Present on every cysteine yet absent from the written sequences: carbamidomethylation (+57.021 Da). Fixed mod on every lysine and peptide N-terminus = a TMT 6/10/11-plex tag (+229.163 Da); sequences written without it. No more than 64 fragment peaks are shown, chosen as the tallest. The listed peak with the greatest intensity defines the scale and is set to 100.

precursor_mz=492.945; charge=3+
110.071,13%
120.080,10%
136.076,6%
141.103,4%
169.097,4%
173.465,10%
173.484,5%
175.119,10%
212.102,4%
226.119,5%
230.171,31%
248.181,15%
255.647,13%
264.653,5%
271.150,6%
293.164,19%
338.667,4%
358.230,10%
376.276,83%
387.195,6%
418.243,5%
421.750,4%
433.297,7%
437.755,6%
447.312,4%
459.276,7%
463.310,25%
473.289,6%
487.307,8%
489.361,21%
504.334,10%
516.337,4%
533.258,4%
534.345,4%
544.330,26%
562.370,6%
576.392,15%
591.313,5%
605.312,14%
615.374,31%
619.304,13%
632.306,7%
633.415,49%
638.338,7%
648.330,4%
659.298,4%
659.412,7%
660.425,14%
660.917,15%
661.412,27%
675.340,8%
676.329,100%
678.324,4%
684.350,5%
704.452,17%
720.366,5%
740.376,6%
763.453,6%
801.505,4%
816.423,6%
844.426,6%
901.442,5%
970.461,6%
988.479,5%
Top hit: QTCGPAGSIK 99%
Modified residues: only the fixed ones | Calculated monoisotopic mass: 1475.8172 Da | Intensity explained: 50% | Backbone bonds with an ion: 9 of 9 | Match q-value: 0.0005 | Source protein: Peptidase C1A papain C-terminal domain-containing protein (CHLRE_17g697300v5, A0A2K3CNP0) | Position in protein: 1447-1456 | Protein's organism: Chlamydomonas reinhardtii | Precursor neutral mass: 1475.813 Da
Assigned peaks: 141.10: int(PA-CO), 169.10: int(PA), 226.12: int(GPA), 230.17: intact tag, 358.23: b(1), 376.28: y(1), 459.28: b(2), 489.36: y(2), 576.39: y(3), 591.31: a(3), 619.30: b(3), 633.42: y(4), 648.33: a(4), 659.30: b(4)-NH3, 676.33: b(4), 704.45: y(5), 801.51: y(6), 816.42: a(6), 844.43: b(6), 901.44: b(7), 970.46: b(8)-H2O, 988.48: b(8)

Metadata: Sampled organism(s): Chlamydomonas reinhardtii. Sample details: material: extracellular vesicles from culture medium. The digestion used trypsin. Spectra from Orbitrap Fusion, fragmentation method HCD.